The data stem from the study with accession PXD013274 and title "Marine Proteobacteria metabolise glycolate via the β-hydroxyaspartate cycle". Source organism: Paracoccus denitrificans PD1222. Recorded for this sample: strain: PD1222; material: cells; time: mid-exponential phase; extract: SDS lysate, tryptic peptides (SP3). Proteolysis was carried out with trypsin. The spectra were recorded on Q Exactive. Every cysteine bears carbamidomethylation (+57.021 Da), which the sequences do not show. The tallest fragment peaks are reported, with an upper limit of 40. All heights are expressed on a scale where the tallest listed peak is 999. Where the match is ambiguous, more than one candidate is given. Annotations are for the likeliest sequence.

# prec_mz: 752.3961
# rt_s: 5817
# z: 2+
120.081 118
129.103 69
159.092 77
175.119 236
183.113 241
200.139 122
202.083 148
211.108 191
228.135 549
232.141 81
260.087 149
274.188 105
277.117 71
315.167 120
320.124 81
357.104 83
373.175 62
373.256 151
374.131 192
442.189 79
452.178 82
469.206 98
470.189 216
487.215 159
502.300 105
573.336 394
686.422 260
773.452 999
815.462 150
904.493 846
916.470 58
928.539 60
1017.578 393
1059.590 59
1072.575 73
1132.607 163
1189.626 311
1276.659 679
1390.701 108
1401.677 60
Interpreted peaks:
  773.45 y7
  904.49 y8
  1276.66 y12
  228.14 b2
  573.34 y5
  1017.58 y9
  1189.63 y11
  686.42 y6
  175.12 y1
  470.19 b5-NH3
  374.13 NSGD internal
  211.11 b2-NH3
  1132.61 y10
  487.22 b5
  373.26 y3
  260.09 SGD internal
  202.08 NS internal
  200.14 a2
  315.17 b3
  1390.70 y13
  502.30 y4
  274.19 y2
  469.21 b5-H2O
  373.18 SGDL internal
Candidate peptides:
  INSGDLMSIAEVVR 99%
Modifications: none; Chemical formula: C63H110N18O22S; Precursor error: +0.9 ppm; Intensity explained: 82%; Cleavages seen: 13 of 13; Protein match: Transcriptional regulator, CarD family (Pden_1825, A1B328); Location: 102-115; Protein's organism: Paracoccus denitrificans; Stretches of unproven order: none